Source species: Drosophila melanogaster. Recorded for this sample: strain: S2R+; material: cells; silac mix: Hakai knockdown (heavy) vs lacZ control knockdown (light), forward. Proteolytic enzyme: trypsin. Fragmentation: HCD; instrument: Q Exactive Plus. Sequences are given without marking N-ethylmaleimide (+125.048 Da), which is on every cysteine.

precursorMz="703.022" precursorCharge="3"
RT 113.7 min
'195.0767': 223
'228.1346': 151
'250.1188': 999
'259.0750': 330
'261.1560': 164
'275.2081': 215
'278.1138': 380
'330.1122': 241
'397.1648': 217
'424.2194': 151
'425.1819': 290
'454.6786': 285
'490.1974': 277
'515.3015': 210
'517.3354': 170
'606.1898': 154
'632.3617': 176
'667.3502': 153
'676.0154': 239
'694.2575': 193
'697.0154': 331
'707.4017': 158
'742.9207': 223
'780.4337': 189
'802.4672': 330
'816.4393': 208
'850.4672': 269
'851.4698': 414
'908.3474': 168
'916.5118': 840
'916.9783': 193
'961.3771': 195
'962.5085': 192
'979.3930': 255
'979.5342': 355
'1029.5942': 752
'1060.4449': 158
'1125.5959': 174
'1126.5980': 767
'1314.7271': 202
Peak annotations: 916.5118: y8; 1029.5942: y9; 697.0154: precursor-H2O^3; 802.4672: y7; 259.0750: b2-NH3; 979.3930: b9; 330.1122: b3-NH3; 742.9207: y14^2; 275.2081: y2; 515.3015: y9^2; 816.4393: y15^2; 1314.7271: y12; 961.3771: b9-H2O; 694.2575: b6; 632.3617: y5; 517.3354: y4; 908.3474: b8; 1060.4449: b10-H2O; 707.4017: y13^2; 606.1898: b5-NH3; 228.1346: int. LN
Candidate: QM[Oxidation]AEM[Oxidation]AVDAVLNVADIEKK (0.99)
Modifications: oxidation on M2 and oxidation on M5
Formula: C88H151N23O32S2
Calculated monoisotopic mass: 2106.0337 Da
Measured neutral mass: 2106.044 Da
Order taken from the database: Q1-E4, V13-A14, I16-E17